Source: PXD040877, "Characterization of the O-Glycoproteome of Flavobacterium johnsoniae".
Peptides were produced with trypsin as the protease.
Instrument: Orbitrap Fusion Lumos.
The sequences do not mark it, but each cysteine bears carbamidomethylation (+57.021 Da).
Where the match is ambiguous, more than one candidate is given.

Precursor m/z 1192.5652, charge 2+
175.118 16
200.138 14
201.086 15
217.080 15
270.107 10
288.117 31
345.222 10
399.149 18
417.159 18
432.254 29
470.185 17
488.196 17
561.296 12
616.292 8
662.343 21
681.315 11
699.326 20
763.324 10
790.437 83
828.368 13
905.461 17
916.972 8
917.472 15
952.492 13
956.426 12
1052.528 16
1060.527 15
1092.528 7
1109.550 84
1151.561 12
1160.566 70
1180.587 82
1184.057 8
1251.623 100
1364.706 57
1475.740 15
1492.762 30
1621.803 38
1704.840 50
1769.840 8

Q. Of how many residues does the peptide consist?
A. Number of residues: 22.

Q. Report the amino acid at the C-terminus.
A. R, arginine.

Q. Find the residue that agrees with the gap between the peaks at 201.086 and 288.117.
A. Gap: 87.031 | Match: serine (S) | Residue mass: 87.032

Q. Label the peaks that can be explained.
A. y1 (175.118) | internal-AK (200.138) | b2 (201.086) | internal-ES (217.080) | b3-H2O (270.107) | b3 (288.117) | y3 (345.222) | b4-H2O (399.149) | b4 (417.159) | y4 (432.254) | b5-H2O (470.185) | b5 (488.196) | y5 (561.296) | b6 (616.292) | y6 (662.343) | b7-CH4SO (699.326) | b7 (763.324) | y7 (790.437) | b8-CH4SO (828.368) | y8 (905.461) | b9-CH4SO (956.426) | y9 (1052.528) | y20-CH4SO^2 (1060.527) | y20^2 (1092.528) | y10 (1109.550) | precursor-CH4SO^2 (1160.566) | y11 (1180.587) | precursor-NH3^2 (1184.057) | y12 (1251.623) | y13 (1364.706) | y14-NH3 (1475.740) | y14 (1492.762) | y15 (1621.803) | y16-CH4SO (1704.840)

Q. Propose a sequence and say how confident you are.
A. AESEAKM(ox)EQLAAGFDKTESGLR
How sure: 0.99

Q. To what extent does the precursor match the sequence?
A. Error in ppm: -7.0 (calculated m/z 1192.5736).

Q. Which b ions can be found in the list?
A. b2, b3, b4, b5, b6 and b7.